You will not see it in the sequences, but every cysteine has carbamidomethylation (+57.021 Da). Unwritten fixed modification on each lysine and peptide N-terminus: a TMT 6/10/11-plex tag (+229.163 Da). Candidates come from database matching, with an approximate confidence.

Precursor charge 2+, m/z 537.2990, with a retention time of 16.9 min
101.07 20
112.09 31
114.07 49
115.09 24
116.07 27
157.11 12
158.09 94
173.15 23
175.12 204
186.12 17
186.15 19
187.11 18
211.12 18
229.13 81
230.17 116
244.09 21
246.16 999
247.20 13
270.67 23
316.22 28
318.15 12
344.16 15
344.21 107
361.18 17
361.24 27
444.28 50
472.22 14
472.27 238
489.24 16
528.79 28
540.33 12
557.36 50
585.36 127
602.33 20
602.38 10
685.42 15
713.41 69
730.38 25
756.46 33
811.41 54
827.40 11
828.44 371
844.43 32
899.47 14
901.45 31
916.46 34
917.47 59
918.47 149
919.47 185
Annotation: y1 +R at 175.12, y2 +A at 246.16, y3 +D at 361.18, y4 +Q at 489.24, y5 +I at 602.33, y6 +Q at 730.38, b1 +N at 344.21, b2 +Q at 472.27, b3 +I at 585.36, b4 +Q at 713.41, b5 +D at 828.44, b6 +A at 899.47, y1-H2O at 157.11, y1-NH3 at 158.09, y2-NH3 at 229.13, y3-NH3 at 344.16, y4-NH3 at 472.22, b5-NH3 at 811.41, a1 at 316.22, a2 at 444.28, a3 at 557.36, a4 at 685.42, p-NH3^2 at 528.79, int QD at 244.09, imm Q at 101.07, imm R-NH3 at 112.09, intact tag at 230.17
Candidates:
1. NQIQDAR (prob. 0.99)
Modifications: only the fixed ones | Elemental formula: C41[13C]4H77N14[15N]O15 | Calculated monoisotopic mass: 1072.5828 Da | Precursor error: +0.6 ppm | Share of listed intensity explained: 77% | Backbone bonds with an ion: 6 of 6 | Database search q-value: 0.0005 | Source protein: Guanine nucleotide-binding protein subunit beta-4 (Gnb4, O35353) | Location: 16-22

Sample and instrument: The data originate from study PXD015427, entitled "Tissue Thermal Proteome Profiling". This one is from Rattus norvegicus. Enzyme: trypsin. Fragmentation by HCD; spectra measured on Q Exactive.